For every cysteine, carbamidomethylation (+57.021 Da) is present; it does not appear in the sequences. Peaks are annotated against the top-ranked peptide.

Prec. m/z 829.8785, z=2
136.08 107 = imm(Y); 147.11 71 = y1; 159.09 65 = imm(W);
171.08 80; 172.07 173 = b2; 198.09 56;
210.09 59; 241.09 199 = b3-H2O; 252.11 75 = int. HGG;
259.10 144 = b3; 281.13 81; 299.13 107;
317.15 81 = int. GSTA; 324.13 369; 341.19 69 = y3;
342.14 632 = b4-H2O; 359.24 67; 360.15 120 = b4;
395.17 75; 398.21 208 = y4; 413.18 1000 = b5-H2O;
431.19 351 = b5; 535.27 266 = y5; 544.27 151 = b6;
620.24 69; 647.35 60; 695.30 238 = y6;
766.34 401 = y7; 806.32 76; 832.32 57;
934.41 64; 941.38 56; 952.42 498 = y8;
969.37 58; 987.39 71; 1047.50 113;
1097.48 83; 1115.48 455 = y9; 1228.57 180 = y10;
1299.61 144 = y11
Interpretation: [Carbamyl]-AGSTALYWACHGGHK
Certainty: near certain
PTMs: carbamylation on the N-terminus
Theoretical neutral mass: 1657.7420 Da
Intensity explained: 78%
Observed mass: 1657.742 Da
Stretches of unproven order: A1-G2, G13-H14

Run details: The analysed material came from Homo sapiens. Sample details: clinical group: histologically normal; time: adult; material: monocytes; extract: basic reversed-phase peptide fractionation; method: basic reversed-phase fractionation, LTQ Orbitrap Elite; fraction: 27. Proteins were proteolysed with trypsin. Fragmentation = HCD.